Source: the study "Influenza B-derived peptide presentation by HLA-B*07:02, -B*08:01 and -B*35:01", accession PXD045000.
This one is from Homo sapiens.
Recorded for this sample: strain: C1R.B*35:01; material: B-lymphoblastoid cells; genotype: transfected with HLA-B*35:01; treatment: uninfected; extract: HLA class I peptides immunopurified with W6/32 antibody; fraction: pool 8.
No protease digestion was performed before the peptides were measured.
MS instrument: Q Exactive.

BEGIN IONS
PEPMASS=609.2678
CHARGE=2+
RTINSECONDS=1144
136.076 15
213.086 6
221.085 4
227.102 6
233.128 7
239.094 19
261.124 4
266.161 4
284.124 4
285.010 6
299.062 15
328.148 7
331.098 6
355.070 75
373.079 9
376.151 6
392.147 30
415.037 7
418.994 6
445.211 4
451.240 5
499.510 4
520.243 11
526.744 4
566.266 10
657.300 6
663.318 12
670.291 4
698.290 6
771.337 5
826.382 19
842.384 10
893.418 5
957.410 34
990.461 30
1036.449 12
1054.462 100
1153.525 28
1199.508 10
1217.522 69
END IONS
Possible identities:
- YPDANHKPEM[Oxidation] [99%]
Mods: oxidation on M10 | Chemical formula: C52H76N14O18S | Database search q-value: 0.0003 | Protein: Mannose-6-phosphate isomerase (MPI, P34949) | Protein positions: 129-138 | Taxon: Homo sapiens | Precursor neutral mass: 1216.521 Da
Marked peaks:
mz,ion
392.147,y3
520.243,y4
657.300,y5
771.337,y6
842.384,y7
957.410,y8
1054.462,y9
261.124,b2
376.151,b3
698.290,b6
826.382,b7
526.744,b9(2+)
328.148,y3-64
990.461,y9-64
1036.449,y9-18
233.128,a2
670.291,a6
1217.522,parent
213.086,int. PD
227.102,int. PE
266.161,int. HK
284.124,int. PDA
451.240,int. ANHK
663.318,int. PDANHK
136.076,Y immonium